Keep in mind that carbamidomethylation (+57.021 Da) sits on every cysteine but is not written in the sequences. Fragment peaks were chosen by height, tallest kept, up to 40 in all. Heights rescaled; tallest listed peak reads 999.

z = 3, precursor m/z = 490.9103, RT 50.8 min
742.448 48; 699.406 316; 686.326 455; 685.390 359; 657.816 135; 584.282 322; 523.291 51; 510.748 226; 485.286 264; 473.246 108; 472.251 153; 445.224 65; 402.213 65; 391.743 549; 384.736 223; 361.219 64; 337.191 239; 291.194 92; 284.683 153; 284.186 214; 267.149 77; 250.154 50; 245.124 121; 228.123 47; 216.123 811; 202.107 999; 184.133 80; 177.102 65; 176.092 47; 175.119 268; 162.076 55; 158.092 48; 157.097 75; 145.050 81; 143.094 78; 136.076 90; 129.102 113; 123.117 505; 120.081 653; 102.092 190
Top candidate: VGFFMTDNRVER, 0.99
Mods: none
Mass error: +0.4 ppm
Share of listed intensity explained: 30%
Protein match: PhoD-like phosphatase metallophosphatase domain-containing protein (Esi_0166_0065, D7FMC9)
Residues whose order the peaks leave open: T6-D7, N8-V10
Fragment ions: Imm-F = 120.08; a2 = 129.10; b2 = 157.10; y1-NH3 = 158.09; y1 = 175.12; y5^2+ = 337.19; y7^2+ = 445.22; y8^2+ = 510.75; b10^2+ = 584.28; y10^2+ = 657.82; y11^2+ = 686.33

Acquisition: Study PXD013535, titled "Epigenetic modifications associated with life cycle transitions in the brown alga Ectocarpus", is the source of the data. Taxon: Ectocarpus siliculosus. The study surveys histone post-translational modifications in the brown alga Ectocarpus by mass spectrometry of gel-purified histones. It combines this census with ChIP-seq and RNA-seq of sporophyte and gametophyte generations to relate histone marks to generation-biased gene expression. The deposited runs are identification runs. Recorded for this sample: strain: Ec32; material: histones from isolated nuclei; extract: acid-extracted histones, SDS-PAGE gel band, protease digest. Proteins were proteolysed with trypsin. Spectra from Q Exactive HF-X, fragmentation method HCD.